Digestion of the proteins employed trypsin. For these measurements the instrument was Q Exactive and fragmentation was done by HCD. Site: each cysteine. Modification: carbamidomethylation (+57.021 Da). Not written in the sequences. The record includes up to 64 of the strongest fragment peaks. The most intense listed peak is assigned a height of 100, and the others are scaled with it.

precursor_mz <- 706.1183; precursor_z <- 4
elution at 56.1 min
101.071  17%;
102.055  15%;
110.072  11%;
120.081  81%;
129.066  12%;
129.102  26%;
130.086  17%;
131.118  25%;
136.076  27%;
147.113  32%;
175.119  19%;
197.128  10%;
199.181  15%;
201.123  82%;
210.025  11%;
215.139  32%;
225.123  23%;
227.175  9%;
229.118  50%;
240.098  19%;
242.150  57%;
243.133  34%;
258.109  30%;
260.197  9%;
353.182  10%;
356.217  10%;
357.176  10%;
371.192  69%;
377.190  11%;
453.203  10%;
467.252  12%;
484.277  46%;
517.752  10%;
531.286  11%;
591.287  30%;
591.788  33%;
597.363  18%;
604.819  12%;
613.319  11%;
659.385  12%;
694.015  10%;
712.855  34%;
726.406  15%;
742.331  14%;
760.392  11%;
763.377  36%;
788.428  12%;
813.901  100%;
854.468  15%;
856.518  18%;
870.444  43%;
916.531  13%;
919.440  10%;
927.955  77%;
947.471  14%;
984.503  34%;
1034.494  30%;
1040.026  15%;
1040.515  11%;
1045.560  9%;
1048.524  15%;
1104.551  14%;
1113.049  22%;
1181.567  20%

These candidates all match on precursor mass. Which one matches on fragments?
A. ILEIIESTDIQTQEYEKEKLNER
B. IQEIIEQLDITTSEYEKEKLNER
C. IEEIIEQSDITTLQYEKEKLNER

Option: B; peptide: IQEIIEQLDITTSEYEKEKLNER.

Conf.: almost certain
Annotation:
- 813.90: y13(2+)
- 201.12: internal LD-CO
- 927.96: y15(2+)
- 371.19: b3
- 242.15: b2
- 229.12: internal LD
- 484.28: b4
- 870.44: y14(2+)
- 763.38: y12(2+)
- 712.86: y11(2+)
- 984.50: y16(2+)
- 243.13: internal EI
- 215.14: internal IT
- 258.11: internal QE
- 136.08: imm(Y)
- 225.12: b2-NH3
- 1113.05: y18(2+)
- 175.12: y1
- 240.10: internal QE-H2O
- 597.36: b5
- 101.07: imm(Q)
- 199.18: internal II-CO
- 102.06: imm(E)
- 726.41: b6
- 854.47: b7
- 1040.03: y17-NH3(2+)
- 1048.52: y17(2+)
- 1104.55: y18-NH3(2+)
- 916.53: y7
- 659.39: y5
- 604.82: y9(2+)
- 788.43: y6
- 467.25: b4-NH3
- 531.29: y4
- 197.13: internal IT-H2O
- 919.44: y15-NH3(2+)
- 357.18: internal QLD
- 356.22: internal EII
- 353.18: b3-H2O
- 227.18: internal II
- 1045.56: y8